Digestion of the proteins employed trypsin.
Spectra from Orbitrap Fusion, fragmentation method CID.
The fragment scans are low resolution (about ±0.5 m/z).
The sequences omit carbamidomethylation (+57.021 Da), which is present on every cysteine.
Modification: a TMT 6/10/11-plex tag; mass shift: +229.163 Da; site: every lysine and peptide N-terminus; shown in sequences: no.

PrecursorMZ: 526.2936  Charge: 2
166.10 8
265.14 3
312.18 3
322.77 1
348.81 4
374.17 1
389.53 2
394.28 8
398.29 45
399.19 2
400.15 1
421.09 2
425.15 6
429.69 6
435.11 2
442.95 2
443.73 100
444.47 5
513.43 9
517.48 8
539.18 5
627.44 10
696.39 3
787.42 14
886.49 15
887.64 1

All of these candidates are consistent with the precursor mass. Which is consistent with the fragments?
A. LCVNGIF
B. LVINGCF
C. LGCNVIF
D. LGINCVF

Option: D; peptide: LGINCVF. Per candidate, the matched b and y ions number 2 for A, 2 for B, 3 for C and 9 for D.

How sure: 99%
Ions assigned:
166.10 y1
265.14 y2
425.15 y3
513.43 b3
517.48 prec-H2O++
539.18 y4
627.44 b4
787.42 b5
886.49 b6
887.64 b6 iso1